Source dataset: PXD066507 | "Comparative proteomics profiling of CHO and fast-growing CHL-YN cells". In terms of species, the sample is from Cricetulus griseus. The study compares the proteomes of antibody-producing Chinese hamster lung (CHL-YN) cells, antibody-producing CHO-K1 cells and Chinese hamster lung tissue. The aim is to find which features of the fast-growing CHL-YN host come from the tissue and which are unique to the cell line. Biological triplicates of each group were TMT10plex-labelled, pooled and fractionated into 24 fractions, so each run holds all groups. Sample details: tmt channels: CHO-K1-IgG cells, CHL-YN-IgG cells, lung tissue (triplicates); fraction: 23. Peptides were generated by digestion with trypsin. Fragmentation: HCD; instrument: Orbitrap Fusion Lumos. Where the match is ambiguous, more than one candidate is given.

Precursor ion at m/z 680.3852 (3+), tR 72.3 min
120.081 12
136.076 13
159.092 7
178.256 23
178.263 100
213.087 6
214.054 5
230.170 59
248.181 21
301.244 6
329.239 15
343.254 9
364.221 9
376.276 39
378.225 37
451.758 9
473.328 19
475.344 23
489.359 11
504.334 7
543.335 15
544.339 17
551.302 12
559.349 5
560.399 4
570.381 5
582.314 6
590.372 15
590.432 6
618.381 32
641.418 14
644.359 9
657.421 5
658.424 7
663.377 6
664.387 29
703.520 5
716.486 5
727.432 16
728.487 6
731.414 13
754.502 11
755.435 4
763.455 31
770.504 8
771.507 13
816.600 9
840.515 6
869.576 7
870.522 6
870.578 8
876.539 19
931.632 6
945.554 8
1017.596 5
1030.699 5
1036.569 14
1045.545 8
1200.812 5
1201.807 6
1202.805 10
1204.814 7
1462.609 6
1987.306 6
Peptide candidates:
1. [TMT6plex]-SSFLVLC[Carbamidomethyl]YLHDVK[TMT6plex], probability 99%
Modified residues: a TMT 6/10/11-plex tag on the N-terminus, carbamidomethylation on C7 and a TMT 6/10/11-plex tag on K13
Molecular formula: C89[13C]8H153N19[15N]2O24S
Mass error: +0.5 ppm
Explained intensity: 34%
Bond coverage: 10 of 12
Neutral mass: 2038.134 Da
Order not shown by the fragments: S1-F3
Ions assigned: 230.17 = tag ion, 376.28 = y1, 763.46 = b5, 664.39 = b4, 475.34 = y2, 876.54 = b6, 727.43 = y4, 590.37 = y3, 1036.57 = b7, 136.08 = imm. Y, 551.30 = b3, 120.08 = imm. F, 364.22 = y4 2+, 840.52 = y5
Probable second peptide in the scan: [TMT6plex]-LWDLVAGK[TMT6plex]/2 at m/z 680.42, with 504.33 = y3, 644.36 = b3, 716.49 = y5, 1017.60 = y7